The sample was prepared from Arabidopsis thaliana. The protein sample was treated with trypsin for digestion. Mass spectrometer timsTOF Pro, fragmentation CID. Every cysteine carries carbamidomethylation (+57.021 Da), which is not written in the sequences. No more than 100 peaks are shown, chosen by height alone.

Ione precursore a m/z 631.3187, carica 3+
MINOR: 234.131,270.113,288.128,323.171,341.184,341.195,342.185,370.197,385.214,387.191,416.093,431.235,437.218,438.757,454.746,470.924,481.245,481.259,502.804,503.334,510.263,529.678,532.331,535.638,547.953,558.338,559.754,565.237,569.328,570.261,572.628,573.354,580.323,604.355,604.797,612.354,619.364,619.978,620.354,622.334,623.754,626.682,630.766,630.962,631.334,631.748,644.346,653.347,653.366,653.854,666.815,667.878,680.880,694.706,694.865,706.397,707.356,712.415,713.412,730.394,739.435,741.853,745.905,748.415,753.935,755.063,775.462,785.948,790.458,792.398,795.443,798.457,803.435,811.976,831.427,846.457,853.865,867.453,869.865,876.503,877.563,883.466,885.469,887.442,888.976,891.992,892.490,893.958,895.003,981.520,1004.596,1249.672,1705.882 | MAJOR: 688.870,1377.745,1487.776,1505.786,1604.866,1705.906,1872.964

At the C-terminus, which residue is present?
Arginine (R)

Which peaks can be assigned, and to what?
270.11: b3-H2O | 288.13: b3 | 387.19: b4 | 438.76: y7²⁺ | 502.80: y8²⁺ | 532.33: y4 | 619.36: y5 | 644.35: y11-H2O²⁺ | 653.35: y11²⁺ | 653.85: y11²⁺ M+1 | 688.87: y12²⁺ | 730.39: y6-H2O | 748.42: y6 | 876.50: y7 | 888.98: y16²⁺ | 1004.60: y8 | 1487.78: y13-H2O | 1505.79: y13 | 1604.87: y14 | 1705.88: y15

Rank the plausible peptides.
1. DATVEAGDEKKESPIFR [0.99]

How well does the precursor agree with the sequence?
Referenced to the computed m/z of 631.3181, the error is +1.0 ppm.

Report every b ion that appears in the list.
b3 and b4.

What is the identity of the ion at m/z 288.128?
m/z 288.128 is labelled b3, which refers to the first 3 residues (DAT), charge 1+.